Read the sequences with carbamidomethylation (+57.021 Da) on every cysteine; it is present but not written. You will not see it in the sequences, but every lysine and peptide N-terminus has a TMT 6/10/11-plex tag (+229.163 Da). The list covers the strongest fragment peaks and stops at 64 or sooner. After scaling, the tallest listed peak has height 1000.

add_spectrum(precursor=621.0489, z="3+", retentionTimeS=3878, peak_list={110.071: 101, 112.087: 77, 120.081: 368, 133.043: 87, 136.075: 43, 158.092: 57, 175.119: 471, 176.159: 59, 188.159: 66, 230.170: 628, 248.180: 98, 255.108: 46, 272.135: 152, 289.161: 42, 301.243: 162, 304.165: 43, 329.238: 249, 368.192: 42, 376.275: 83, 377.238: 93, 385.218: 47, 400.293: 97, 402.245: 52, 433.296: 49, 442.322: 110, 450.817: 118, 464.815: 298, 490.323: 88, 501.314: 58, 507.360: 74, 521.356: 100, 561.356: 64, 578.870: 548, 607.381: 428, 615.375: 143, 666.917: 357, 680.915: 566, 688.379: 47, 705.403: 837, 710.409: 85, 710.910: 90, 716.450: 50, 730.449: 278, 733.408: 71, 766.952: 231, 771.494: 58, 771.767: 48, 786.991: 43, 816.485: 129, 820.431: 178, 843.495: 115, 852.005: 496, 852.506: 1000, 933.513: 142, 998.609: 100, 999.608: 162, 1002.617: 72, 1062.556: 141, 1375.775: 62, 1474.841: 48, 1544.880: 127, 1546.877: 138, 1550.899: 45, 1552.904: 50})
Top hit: VLKEIDGFVLNR (confidence 99%)
Modifications: only the fixed ones; Chemical formula: C80[13C]8H147N19[15N]2O22; Explained intensity: 61%; Backbone bonds with an ion: 11 of 11; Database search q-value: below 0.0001; From protein: Lambda-crystallin homolog (Cryl1, Q99KP3); Residues: 186-197; Organism: Mus musculus; Neutral mass: 1860.125 Da
Annotated peaks:
112.087: imm. R-NH3
120.081: imm. F
158.092: y1-NH3
175.119: y1
230.170: cleaved tag
272.135: y2-NH3
289.161: y2
301.243: a1
304.165: int. GFV
329.238: b1
385.218: y3-NH3
400.293: b3++
402.245: y3
442.322: b2
464.815: b4++
501.314: y4
521.356: b5++
578.870: b6++
607.381: b7++
615.375: prec-NH3+++
680.915: b8++
688.379: y6-NH3
705.403: y6
710.409: y10++
710.910: y10++ 13C
730.449: b9++
766.952: y11++
786.991: b10++
820.431: y7
933.513: y8
1062.556: y9

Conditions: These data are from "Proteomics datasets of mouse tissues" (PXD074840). The sample material stems from Mus musculus. Experimental condition: strain: C57BL/6N; sex: male and female mixed in TMT set. Proteins were proteolysed with trypsin. Recorded with HCD fragmentation (instrument: Orbitrap Exploris 240).